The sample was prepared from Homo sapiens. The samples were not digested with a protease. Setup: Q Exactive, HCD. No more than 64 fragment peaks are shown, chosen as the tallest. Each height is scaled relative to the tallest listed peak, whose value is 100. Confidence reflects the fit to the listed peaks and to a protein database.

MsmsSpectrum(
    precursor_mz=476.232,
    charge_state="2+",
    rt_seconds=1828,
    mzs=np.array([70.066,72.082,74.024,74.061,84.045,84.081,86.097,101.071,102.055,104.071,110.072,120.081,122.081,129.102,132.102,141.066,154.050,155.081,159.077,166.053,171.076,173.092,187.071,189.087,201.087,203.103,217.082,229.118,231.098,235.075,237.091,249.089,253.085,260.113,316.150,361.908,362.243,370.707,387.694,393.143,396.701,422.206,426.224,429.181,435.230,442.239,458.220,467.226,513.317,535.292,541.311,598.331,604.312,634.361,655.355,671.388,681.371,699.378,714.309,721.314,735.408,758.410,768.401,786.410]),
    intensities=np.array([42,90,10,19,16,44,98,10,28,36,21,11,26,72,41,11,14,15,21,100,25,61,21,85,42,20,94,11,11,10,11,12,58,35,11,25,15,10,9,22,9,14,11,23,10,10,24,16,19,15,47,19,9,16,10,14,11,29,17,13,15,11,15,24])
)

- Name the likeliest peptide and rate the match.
  RDLGVGTSM(+15.99)
How sure: 99%

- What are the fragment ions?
  y1: 166.05
y2: 253.09
b4: 442.24
b5: 541.31
b6: 598.33
b7: 699.38
b8: 786.41
y1-CH4SO: 102.06
y2-CH4SO: 189.09
y2-H2O: 235.08
y4-H2O: 393.14
b7-H2O: 681.37
b8-H2O: 768.40
a5: 513.32
a7: 671.39
a8: 758.41
parent-H2O^2: 467.23
immonium V: 72.08
immonium T: 74.06
immonium L/I: 86.10

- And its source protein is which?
  Fanconi anemia group E protein (FANCE, Q9HB96), residues 142 to 150.